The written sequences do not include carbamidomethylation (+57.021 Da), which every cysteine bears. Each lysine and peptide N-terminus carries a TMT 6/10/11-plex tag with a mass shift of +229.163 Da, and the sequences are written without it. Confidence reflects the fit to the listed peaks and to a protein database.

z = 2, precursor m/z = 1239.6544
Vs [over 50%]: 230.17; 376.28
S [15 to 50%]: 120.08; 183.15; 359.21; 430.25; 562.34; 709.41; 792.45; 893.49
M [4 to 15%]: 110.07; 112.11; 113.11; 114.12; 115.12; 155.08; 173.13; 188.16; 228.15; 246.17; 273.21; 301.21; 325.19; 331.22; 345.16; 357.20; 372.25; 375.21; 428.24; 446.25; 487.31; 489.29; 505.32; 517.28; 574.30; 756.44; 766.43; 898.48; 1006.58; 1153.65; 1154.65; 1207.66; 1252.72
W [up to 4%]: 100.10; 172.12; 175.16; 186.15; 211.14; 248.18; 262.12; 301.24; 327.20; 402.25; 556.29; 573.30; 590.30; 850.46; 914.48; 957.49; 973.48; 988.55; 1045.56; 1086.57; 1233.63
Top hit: EASGPINFTVFLTM(+31.99)FGEK [90%]
Elemental formula: C108[13C]8H178N22[15N]2O33S; Share of listed intensity explained: 62%; Bond coverage: 13 of 17; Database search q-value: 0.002
Fragment assignments:
120.08 imm. F
155.08 int(GP)
183.15 int(PI-CO)
211.14 int(PI)
230.17 tag ion
262.12 int(NF)
325.19 int(PIN)
331.22 a1
359.21 b1
376.28 y1
402.25 a2
430.25 b2
487.31 y2-H2O
489.29 a3
505.32 y2
517.28 b3
556.29 b4-H2O
562.34 y3
574.30 b4
709.41 y4
766.43 b6-H2O
898.48 b7
973.48 y6
1045.56 b8
1086.57 y7
1233.63 y8

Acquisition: Sampled organism(s): Mus musculus. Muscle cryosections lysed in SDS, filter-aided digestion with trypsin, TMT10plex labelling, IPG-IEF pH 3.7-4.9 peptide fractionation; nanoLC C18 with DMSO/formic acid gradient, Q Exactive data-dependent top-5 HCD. Recorded for this sample: strain: C57BL/6 background; material: tibialis anterior muscle; health: mixed: healthy and Duchenne muscular dystrophy models; multiplexed genotypes: wild type, mdx, mdx52 (3 mice each); fraction: IEF fraction 41. The proteins were cleaved with trypsin. The instrument in this experiment was Q Exactive; ions were fragmented by HCD.